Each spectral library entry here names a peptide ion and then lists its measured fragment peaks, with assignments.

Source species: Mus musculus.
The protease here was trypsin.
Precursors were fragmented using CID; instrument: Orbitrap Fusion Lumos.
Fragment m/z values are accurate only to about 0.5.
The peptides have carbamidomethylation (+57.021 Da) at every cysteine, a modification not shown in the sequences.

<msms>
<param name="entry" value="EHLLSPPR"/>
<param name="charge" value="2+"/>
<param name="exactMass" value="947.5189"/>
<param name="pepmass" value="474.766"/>
<mass_to_charge>175.12 235.21 236.23 263.12 334.27 342.61 343.53 362.24 364.13 369.24 380.20 407.59 408.38 416.90 418.10 438.33 441.62 442.42 453.06 454.52 456.37 457.25 458.37 460.22 465.59 466.34 467.61 468.88 469.96 542.31 551.57 569.38 583.32 584.36 585.33 587.42 682.36 684.40 685.40 686.35</mass_to_charge>
<y>5 12 7 7 15 6 18 6 6 11 5 6 6 23 7 5 6 6 6 6 22 14 10 5 100 40 5 21 5 7 6 5 9 15 10 6 6 5 20 11</y>
<ann>"y1" "" "" "" "" "" "" "b3-18" "" "y3" "b3" "" "" "" "" "y4-18" "" "" "" "" "y4" "" "" "" "precursor-18^2+" "" "" "" "" "" "" "y5" "" "" "" "" "y6" "" "" ""</ann>
</msms>
Confidence in the match: 99%

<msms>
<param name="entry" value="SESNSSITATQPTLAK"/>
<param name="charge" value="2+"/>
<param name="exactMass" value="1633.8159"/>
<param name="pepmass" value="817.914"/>
<mass_to_charge>529.37 530.34 640.37 657.40 669.34 670.29 687.34 688.25 705.33 709.82 758.45 759.43 788.36 799.65 800.52 806.35 809.09 809.93 829.52 830.45 841.43 859.39 860.34 877.41 912.52 930.55 931.57 960.43 978.41 1043.64 1044.66 1070.49 1088.49 1089.47 1106.51 1107.53 1130.67 1217.69 1417.70 1488.76</mass_to_charge>
<y>60 9 8 21 10 9 21 12 15 9 45 10 9 15 18 7 48 7 30 6 8 12 6 10 5 100 23 11 9 18 7 5 17 10 23 7 15 7 7 6</y>
<ann>"y5" "y5 iso1" "y6-17" "y6" "" "" "b7-18" "" "b7" "y14^2+" "y7" "y7 iso1" "b8-18" "" "" "b8" "precursor-18^2+" "" "y8" "y8 iso1" "" "b9-18" "" "b9" "y9-18" "y9" "y9 iso1" "b10-18" "b10" "y10" "y10 iso1" "" "b11-18" "" "b11" "b11 iso1" "y11" "y12" "b14" "b15"</ann>
</msms>
Confidence in the match: 99%

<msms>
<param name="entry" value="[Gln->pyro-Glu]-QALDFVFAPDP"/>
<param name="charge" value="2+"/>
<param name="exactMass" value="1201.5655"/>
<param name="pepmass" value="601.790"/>
<mass_to_charge>309.23 328.20 373.33 399.22 400.27 411.22 487.36 516.44 530.44 545.61 546.27 547.35 558.26 559.25 560.27 566.20 573.39 579.58 583.32 584.24 585.18 587.47 589.46 592.62 593.43 595.45 596.25 645.34 646.36 657.32 658.27 731.81 743.49 792.35 793.35 804.38 805.42 875.43 876.44 907.44</mass_to_charge>
<y>12 27 10 94 13 25 16 9 26 13 93 20 76 14 9 11 9 18 37 57 20 9 13 60 28 18 9 67 12 100 25 15 11 47 10 94 31 49 17 11</y>
<ann>"" "y3" "" "y4" "y4 iso1" "b4" "" "" "" "" "y5" "y5 iso1" "b5" "b5 iso1" "" "" "" "" "" "" "" "" "" "precursor-18^2+" "" "" "" "y6" "y6 iso1" "b6" "b6 iso1" "" "" "y7" "y7 iso1" "b7" "b7 iso1" "b8" "b8 iso1" "y8"</ann>
</msms>
Confidence in the match: 99%